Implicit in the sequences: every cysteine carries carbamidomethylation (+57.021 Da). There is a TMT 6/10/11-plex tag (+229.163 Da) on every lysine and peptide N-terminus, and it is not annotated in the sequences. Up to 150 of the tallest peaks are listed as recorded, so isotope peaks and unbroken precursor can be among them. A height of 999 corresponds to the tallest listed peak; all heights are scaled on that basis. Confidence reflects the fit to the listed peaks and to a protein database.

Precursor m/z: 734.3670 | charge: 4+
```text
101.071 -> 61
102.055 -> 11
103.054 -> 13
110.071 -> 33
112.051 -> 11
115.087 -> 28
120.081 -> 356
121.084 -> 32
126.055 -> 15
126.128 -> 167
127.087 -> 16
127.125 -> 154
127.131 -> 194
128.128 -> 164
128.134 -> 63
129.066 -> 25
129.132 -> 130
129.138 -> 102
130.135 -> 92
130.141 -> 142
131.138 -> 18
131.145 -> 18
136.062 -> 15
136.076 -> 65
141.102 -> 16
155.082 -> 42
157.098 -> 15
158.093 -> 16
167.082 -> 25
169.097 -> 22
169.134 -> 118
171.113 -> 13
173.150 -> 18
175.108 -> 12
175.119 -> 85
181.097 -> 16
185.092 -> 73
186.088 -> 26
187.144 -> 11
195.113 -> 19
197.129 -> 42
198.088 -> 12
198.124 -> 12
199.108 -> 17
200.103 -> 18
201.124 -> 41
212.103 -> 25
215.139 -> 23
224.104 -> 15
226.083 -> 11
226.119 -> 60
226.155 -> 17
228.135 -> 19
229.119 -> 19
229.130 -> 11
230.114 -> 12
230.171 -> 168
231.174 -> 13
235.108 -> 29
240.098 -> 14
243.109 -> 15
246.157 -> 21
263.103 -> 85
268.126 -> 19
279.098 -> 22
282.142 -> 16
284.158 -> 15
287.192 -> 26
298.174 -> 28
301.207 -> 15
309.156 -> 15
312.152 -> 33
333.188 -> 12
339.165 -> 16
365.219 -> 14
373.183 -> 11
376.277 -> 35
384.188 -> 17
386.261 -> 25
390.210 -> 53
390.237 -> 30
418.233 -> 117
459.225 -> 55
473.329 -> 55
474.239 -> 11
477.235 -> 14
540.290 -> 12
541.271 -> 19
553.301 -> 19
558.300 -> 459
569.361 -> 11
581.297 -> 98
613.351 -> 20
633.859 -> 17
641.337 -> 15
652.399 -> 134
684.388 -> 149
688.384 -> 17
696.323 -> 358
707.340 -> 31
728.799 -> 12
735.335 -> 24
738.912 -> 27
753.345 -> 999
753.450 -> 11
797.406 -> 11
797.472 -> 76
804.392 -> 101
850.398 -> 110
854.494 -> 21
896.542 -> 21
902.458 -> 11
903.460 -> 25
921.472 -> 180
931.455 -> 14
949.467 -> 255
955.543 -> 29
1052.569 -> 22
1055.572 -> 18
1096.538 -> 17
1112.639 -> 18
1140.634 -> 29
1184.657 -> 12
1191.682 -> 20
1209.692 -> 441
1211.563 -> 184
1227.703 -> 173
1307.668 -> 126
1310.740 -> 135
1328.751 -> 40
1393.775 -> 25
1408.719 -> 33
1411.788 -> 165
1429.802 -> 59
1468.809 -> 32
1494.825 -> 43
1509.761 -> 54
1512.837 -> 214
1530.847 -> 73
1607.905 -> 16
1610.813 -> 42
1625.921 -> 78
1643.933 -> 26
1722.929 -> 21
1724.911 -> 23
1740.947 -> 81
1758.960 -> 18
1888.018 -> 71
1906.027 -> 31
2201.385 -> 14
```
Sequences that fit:
1. GMYDGPVFDLTTTPKGGT[+79.9663]PAGSAR - good, 95%
Mods: phosphorylation on T18
Chemical formula: C120[13C]8H203N30[15N]2O42PS
Protein's organism: Homo sapiens
Precursor neutral mass: 2933.439 Da
Residues the ladder does not order: P14-T18, P19-A20
Fragment annotation: 175.119 = y1+ +R; 246.157 = y2+ +A; 333.188 = y3+ +S; 390.210 = y4+ +G; 558.300 = y6+ +PA; 1307.668 = y11+; 1408.719 = y12+ +T; 1509.761 = y13+ +T; 1610.813 = y14+ +T; 287.192 = b1+ +G; 418.233 = b2+ +M; 581.297 = b3+ +Y; 696.323 = b4+ +D; 753.345 = b5+ +G; 850.398 = b6+ +P; 949.467 = b7+ +V; 1096.538 = b8+ +F; 1211.563 = b9+ +D; 158.093 = y1-NH3+; 229.130 = y2-NH3+; 373.183 = y4-NH3+; 540.290 = y6-H2O+; 541.271 = y6-NH3+; 641.337 = y7-H3PO4+; 1112.639 = y10-H3PO4+; 1209.692 = y11-H3PO4+; 1310.740 = y12-H3PO4+; 1411.788 = y13-H3PO4+; 1512.837 = y14-H3PO4+; 1625.921 = y15-H3PO4+; 1740.947 = y16-H3PO4+; 1888.018 = y17-H3PO4+; 931.455 = b7-H2O+; 390.237 = a2+; 553.301 = a3+; 921.472 = a7+; 101.071 = int. AG-CO; 127.087 = int. GP-CO; 129.066 = int. AG; 141.102 = int. PA-CO; 155.082 = int. GP; 169.097 = int. PA; 169.134 = int. PV-CO; 171.113 = int. TP-CO; 181.097 = int. TP-H2O; 187.144 = int. LT-CO; 197.129 = int. PV; 199.108 = int. TP; 201.124 = int. DL-CO; 215.139 = int. LT; 226.119 = int. PAG; 229.119 = int. DL; 235.108 = int. FD-CO; 263.103 = int. FD; 279.098 = int. YD; 384.188 = int. PAGSA; 459.225 = int. PVFD; 477.235 = int. FDLT; 569.361 = int. PKGG; 120.081 = Imm-F; 136.076 = Imm-Y; 230.171 = cleaved tag; 126.128 = tag reporter; 127.125 = tag reporter; 127.131 = tag reporter; 128.128 = tag reporter; 128.134 = tag reporter; 129.132 = tag reporter; 129.138 = tag reporter; 130.135 = tag reporter; 130.141 = tag reporter; 131.138 = tag reporter; 131.145 = tag reporter; 121.084 = Imm-F 13C; 231.174 = cleaved tag 13C

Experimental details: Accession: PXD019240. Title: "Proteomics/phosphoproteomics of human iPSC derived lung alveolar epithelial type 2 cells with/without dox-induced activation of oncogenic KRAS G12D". Sample species: Homo sapiens. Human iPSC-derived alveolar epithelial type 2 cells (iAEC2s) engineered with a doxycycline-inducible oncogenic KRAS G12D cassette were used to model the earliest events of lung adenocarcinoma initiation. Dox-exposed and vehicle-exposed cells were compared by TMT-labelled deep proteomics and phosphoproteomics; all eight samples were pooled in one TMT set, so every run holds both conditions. The sample: strain: iPSC line with NKX2-1 GFP and SFTPC tdTomato reporters; material: iPSC-derived alveolar epithelial type 2 cells; genotype: doxycycline-inducible KRAS G12D in AAVS1; extract: phosphopeptide enrichment; tmt mix: doxycycline vs vehicle. Protease used: trypsin. Measurements were performed with Q Exactive HF-X as the instrument. Where isotope peaks gave a fragment's charge, it was converted to its singly charged m/z.